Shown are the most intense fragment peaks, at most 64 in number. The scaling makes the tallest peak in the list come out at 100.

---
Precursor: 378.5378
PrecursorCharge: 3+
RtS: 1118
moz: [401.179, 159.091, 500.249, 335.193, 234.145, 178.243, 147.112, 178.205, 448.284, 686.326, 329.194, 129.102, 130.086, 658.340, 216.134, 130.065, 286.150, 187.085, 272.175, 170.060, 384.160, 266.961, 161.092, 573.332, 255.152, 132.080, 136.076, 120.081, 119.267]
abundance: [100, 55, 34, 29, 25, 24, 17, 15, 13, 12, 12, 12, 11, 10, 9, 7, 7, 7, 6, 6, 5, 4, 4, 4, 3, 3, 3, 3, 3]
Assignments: 147.11 is y1 +K | 234.15 is y2 +S | 335.19 is y3 +T | 448.28 is y4 +I | 286.15 is b2 +RE | 401.18 is b3 +D | 500.25 is b4 +V | 686.33 is b5 +W | 129.10 is y1-H2O | 130.09 is y1-NH3 | 216.13 is y2-H2O | 159.09 is immonium W
Hits:
- REDVWITSK (confidence 99%)
Elemental formula: C50H80N14O16 | Calculated mass: 1132.5877 Da | Matched intensity: 73% | Bond coverage: 7 of 8 | Measured neutral mass: 1132.592 Da | Order not shown by the fragments: R1-E2

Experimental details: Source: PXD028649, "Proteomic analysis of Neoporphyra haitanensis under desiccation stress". This one is from Pyropia haitanensis. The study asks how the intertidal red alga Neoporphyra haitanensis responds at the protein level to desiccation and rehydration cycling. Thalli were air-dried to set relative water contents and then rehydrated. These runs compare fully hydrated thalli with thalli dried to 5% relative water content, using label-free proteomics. Conditions of this sample: material: thalli; treatment: desiccation to 5% relative water content. Proteolysis: trypsin. Spectra were acquired by HCD fragmentation; the instrument was Orbitrap Fusion Lumos.